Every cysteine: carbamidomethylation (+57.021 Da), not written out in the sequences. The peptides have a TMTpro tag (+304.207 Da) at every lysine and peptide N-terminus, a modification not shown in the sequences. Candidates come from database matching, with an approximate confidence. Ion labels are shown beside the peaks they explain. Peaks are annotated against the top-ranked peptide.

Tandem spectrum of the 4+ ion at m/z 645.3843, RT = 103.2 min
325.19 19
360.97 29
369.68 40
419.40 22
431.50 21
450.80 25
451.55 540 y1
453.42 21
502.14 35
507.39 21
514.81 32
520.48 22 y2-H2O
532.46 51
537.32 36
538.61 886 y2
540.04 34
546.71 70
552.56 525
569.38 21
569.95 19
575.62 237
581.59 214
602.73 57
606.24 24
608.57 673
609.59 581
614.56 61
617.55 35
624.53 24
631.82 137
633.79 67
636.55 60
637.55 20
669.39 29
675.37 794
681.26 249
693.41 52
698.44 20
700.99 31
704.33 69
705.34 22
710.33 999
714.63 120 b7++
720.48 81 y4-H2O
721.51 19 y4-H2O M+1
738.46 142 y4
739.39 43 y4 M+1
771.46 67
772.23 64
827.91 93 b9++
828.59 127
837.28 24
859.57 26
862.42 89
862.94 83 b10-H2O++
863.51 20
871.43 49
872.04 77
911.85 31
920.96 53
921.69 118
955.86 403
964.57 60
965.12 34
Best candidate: FMSDKPLNLSVSLSK - very strong, 99%
PTMs: only the fixed ones
Chemical formula: C98[13C]21H199N21[15N]6O32S
Precursor error: +2.3 ppm
Species: Mus musculus

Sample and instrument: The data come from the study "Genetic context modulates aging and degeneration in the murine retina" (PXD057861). Material from Mus musculus was analysed. Sample conditions: material: retina; mixed conditions: nine mouse strains at 4, 12 and 18 months, both sexes, plus pooled carrier channel. Digestion of the proteins employed trypsin. The instrument was Orbitrap Eclipse, and the fragmentation method was CID. MS2 resolution: low (0.5 m/z tolerance).